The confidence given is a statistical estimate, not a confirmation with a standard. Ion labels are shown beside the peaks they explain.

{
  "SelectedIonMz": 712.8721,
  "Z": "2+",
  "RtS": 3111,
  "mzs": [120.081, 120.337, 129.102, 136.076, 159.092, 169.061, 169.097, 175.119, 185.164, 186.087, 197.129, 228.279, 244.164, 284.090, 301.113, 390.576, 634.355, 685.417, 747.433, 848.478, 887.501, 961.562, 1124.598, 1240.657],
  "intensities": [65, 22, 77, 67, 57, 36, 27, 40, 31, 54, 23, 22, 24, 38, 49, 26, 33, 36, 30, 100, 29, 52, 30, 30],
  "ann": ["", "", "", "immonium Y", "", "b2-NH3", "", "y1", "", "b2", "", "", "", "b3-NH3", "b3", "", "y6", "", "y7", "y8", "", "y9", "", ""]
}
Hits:
1. GQDYLTITSLSAR (firm, 99%)
Chemical formula: C61H101N17O22; Monoisotopic mass: 1423.7307 Da; Intensity explained: 50%; Backbone bonds with an ion: 7 of 12

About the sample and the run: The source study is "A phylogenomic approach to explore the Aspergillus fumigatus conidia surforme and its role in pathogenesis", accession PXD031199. Experimental condition: material: conidial surface peptides (trypsin shaving); medium: potato dextrose agar. Digestion protease: trypsin. Run on Q Exactive HF.